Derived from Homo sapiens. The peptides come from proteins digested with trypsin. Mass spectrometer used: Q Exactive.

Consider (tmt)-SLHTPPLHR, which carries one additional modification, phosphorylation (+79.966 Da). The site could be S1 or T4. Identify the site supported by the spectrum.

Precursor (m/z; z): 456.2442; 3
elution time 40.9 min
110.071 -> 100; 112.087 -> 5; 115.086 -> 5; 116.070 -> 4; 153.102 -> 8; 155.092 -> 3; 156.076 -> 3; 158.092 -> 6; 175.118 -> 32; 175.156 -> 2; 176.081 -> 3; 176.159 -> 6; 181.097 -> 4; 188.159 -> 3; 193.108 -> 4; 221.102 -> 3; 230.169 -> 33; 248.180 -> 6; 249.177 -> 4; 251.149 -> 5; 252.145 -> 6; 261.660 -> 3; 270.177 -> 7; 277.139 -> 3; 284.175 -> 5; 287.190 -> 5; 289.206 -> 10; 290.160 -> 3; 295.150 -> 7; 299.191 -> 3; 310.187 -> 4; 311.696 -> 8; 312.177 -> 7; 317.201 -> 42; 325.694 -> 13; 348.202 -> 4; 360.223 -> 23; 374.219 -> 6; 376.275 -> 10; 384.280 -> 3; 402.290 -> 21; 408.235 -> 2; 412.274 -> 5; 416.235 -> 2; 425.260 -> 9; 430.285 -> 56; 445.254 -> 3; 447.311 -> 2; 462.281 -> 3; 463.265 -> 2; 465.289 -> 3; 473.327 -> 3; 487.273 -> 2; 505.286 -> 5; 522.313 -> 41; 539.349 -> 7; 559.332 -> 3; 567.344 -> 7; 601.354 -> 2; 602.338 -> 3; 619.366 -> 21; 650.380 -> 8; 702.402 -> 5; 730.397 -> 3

When tested against b1 at 317.201, b2 at 430.285 and b3 at 567.344, the placement at T4 holds and the placement at S1 does not. The modification sits at T4, so the peptide is (tmt)-SLHT(ph)PPLHR.

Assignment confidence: 99%
Fragment ions:
- y1, 175.12
- y2, 312.18
- y3, 425.26
- y4, 522.31
- y4++, 261.66
- y5, 619.37
- y5++, 310.19
- b1, 317.20
- b2, 430.29
- b3, 567.34
- b3++, 284.18
- y1-NH3, 158.09
- y2-NH3, 295.15
- y3-NH3, 408.24
- y4-NH3, 505.29
- y5-NH3, 602.34
- y6-H3PO4, 702.40
- b2-H2O, 412.27
- b4-H3PO4, 650.38
- b4-H3PO4++, 325.69
- b5-H3PO4++, 374.22
- a1, 289.21
- a2, 402.29
- a3, 539.35
- internal LH, 251.15
- internal PLH, 348.20
- internal PPLH, 445.25
- immonium H, 110.07
- immonium R-NH3, 112.09
- cleaved tag, 230.17